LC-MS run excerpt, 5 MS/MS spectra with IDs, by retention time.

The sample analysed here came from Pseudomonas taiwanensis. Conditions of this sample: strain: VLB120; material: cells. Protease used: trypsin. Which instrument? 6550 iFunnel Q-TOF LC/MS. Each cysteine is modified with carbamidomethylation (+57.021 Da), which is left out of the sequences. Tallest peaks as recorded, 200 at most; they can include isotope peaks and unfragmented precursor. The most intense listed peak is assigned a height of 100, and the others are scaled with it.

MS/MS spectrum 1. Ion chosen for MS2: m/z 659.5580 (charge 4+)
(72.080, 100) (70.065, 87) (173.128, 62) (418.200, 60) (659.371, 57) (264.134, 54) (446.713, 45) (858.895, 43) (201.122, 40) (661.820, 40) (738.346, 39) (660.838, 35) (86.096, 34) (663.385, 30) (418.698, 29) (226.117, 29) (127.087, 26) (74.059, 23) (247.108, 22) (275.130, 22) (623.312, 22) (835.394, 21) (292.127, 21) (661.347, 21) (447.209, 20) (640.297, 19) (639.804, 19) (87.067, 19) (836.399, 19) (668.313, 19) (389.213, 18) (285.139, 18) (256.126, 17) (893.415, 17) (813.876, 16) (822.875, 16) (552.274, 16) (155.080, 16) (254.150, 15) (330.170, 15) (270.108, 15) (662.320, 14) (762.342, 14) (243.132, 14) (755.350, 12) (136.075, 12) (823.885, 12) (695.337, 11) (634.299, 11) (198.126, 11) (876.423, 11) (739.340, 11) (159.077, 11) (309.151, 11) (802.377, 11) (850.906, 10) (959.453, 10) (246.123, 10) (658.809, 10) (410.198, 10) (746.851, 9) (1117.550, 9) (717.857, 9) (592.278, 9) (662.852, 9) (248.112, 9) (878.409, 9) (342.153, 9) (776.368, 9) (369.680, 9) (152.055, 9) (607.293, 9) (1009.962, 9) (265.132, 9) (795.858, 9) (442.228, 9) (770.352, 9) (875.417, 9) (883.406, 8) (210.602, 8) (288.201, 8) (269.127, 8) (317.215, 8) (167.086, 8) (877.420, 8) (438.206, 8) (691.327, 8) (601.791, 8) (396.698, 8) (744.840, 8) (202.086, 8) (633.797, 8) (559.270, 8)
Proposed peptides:
- QYPQTTTVVEGHTDSVGPDAYNQK 0.90
PTMs: none
Marked peaks:
70.065: P immonium
72.080: V immonium
74.059: y1++
127.087: int. GP-CO
136.075: Y immonium
155.080: int. GP
173.128: int. TV-CO
201.122: int. TV
226.117: int. PQ
254.150: int. VGP
264.134: a2
270.108: int. GPD
292.127: b2
369.680: y6++
389.213: y3
418.200: y7++
418.698: y7++ isotope
438.206: y8-NH3++
446.713: y8++
552.274: y4
623.312: y5
738.346: y6
744.840: y14++
770.352: b14-H2O++
802.377: b7-H2O
813.876: b15-H2O++
822.875: b15++
835.394: y7
836.399: y7 isotope
858.895: y16++

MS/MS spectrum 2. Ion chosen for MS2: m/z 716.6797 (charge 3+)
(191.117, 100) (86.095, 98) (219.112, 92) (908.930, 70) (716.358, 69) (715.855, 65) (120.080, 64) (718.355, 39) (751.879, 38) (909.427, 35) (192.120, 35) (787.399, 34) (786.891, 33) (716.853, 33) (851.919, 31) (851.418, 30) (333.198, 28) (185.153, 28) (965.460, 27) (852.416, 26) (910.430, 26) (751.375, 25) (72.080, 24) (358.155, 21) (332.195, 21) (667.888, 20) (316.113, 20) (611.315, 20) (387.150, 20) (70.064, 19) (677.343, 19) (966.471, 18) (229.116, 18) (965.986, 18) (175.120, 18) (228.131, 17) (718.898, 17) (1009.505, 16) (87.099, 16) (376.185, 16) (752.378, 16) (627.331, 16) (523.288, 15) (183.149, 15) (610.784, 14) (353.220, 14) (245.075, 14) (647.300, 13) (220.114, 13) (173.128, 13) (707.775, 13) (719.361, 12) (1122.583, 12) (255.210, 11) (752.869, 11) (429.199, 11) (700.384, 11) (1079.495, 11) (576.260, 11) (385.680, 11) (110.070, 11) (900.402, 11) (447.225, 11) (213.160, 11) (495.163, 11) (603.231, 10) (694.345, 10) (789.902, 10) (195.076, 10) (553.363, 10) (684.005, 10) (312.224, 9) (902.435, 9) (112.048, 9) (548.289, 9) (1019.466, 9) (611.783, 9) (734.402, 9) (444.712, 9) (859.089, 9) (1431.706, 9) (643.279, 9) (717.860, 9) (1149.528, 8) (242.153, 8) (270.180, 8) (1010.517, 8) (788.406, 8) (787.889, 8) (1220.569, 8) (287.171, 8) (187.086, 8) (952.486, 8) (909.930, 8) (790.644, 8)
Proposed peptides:
- AFLDEAAPLAAGSHVDSTGYR 0.90
PTMs: none
Taxon: Pseudomonas taiwanensis
Marked peaks:
70.064: P immonium
72.080: V immonium
86.095: L/I immonium
87.099: L/I immonium isotope
110.070: H immonium
120.080: F immonium
175.120: y1
191.117: a2
192.120: a2 isotope
219.112: b2
220.114: b2 isotope
245.075: int. DE
316.113: int. DEA
332.195: b3
353.220: int. AAPL
376.185: int. FLD
387.150: int. DEAA
429.199: int. LDEA
447.225: b4
576.260: b5
610.784: y12++
647.300: b6
751.375: y15++
751.879: y15++ isotope
752.378: y15++ 2nd isotope
786.891: y16++
787.399: y16++ isotope
851.418: y17++
851.919: y17++ isotope
852.416: y17++ 2nd isotope
900.402: y18-NH3++
908.930: y18++
909.427: y18++ isotope
909.930: y18++ 2nd isotope
965.460: y19++
1149.528: y11
1220.569: y12

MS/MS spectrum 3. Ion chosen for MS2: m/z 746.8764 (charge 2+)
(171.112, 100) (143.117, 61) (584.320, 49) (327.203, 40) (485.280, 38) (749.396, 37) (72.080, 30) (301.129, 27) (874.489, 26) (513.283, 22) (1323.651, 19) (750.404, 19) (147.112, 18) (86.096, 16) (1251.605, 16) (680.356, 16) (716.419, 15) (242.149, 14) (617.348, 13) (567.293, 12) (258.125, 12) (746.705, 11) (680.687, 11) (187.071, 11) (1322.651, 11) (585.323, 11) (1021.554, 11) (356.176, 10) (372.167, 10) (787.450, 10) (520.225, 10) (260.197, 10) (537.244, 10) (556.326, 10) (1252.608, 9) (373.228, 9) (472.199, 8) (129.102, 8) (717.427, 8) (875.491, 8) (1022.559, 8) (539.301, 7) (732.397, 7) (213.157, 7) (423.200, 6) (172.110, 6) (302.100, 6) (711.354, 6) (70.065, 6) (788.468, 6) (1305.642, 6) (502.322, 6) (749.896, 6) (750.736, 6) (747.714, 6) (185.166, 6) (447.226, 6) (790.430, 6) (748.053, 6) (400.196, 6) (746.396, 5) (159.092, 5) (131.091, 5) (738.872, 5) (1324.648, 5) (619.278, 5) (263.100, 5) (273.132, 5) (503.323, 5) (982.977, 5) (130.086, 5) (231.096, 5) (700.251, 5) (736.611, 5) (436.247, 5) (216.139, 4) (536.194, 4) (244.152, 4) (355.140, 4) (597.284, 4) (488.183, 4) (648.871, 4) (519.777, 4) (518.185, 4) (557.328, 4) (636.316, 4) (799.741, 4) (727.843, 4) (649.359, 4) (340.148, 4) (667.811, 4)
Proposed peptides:
- AVADDFSAVDEIIK 0.99
PTMs: none
Marked peaks:
72.080: V immonium
86.096: L/I immonium
129.102: y1-H2O
130.086: y1-NH3
143.117: a2
147.112: y1
171.112: b2
187.071: int. AD
242.149: b3
260.197: y2
263.100: int. DF
472.199: b5
502.322: y4
617.348: y5
619.278: b6
711.354: y13++
716.419: y6
717.427: y6 isotope
787.450: y7
874.489: y8
875.491: y8 isotope
1021.554: y9
1022.559: y9 isotope
1251.605: y11
1252.608: y11 isotope
1305.642: y12-NH3
1322.651: y12

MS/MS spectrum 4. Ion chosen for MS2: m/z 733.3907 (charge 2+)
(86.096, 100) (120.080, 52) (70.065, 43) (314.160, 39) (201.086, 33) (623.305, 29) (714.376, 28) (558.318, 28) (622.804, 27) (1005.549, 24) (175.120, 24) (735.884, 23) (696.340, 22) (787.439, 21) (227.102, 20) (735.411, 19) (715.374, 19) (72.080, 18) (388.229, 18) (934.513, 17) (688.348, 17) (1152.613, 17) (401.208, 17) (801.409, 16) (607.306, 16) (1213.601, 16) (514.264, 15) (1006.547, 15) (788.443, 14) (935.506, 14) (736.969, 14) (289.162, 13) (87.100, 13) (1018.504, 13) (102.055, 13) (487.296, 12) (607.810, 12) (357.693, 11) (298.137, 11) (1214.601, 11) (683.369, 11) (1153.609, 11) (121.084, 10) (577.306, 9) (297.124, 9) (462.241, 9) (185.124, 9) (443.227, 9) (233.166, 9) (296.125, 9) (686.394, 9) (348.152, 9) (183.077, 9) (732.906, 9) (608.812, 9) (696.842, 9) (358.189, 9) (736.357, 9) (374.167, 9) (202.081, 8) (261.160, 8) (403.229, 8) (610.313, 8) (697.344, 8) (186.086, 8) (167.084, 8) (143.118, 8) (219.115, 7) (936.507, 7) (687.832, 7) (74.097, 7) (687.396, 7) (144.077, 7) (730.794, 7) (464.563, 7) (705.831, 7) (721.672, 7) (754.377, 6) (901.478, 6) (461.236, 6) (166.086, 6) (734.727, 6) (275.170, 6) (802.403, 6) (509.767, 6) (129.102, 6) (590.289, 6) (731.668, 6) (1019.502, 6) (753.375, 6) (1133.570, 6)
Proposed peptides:
- EALFAFTQAVVNR 0.99
PTMs: none
Marked peaks:
72.080: V immonium
86.096: L/I immonium
87.100: L/I immonium isotope
102.055: a1
120.080: F immonium
121.084: F immonium isotope
175.120: y1
183.077: b2-H2O
201.086: b2
289.162: y2
388.229: y3
443.227: b4-H2O
461.236: b4
487.296: y4
514.264: b5-H2O
686.394: y6
687.396: y6 isotope
787.439: y7
788.443: y7 isotope
934.513: y8
1005.549: y9
1006.547: y9 isotope
1152.613: y10
1153.609: y10 isotope

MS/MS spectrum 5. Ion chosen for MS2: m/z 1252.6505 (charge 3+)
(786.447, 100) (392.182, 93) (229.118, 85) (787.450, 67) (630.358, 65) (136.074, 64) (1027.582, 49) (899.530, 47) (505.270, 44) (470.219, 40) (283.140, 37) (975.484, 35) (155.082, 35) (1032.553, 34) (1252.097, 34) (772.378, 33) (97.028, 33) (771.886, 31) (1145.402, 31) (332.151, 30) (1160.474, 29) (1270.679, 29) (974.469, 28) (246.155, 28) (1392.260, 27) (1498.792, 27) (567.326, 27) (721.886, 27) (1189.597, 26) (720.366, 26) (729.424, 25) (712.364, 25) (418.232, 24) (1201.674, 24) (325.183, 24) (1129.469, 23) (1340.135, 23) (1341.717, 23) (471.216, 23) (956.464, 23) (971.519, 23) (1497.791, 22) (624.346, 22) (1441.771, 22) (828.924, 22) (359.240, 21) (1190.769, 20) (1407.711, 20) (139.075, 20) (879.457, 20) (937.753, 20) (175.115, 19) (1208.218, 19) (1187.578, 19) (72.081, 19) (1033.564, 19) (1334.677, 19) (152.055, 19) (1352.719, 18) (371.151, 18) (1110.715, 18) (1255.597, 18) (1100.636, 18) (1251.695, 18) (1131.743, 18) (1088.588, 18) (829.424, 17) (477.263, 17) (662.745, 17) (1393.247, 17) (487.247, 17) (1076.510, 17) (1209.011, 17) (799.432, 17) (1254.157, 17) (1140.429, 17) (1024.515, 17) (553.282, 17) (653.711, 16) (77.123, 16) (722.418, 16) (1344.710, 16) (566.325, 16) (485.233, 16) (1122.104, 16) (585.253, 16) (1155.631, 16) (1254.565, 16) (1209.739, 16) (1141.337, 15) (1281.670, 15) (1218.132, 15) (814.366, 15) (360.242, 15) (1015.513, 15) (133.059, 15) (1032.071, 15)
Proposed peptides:
- DLYLPGTDVPAQYFLPANALVGVADGAQIGVGDVIAR 0.99
PTMs: none
Taxon: Pseudomonas taiwanensis
Marked peaks:
72.081: V immonium
136.074: Y immonium
229.118: b2
246.155: y2
283.140: int. PAN
359.240: y3
392.182: b3
487.247: b4-H2O
505.270: b4
566.325: int. PANALV
630.358: y6
720.366: int. PAQYFL
729.424: y7
786.447: y8
787.450: y8 isotope
899.530: y9
956.464: b9-H2O
974.469: b9
1027.582: y10
1032.071: y22++
1088.588: y23++
1155.631: y12
1270.679: y13
1341.717: y14
1497.791: y16
1498.792: y30++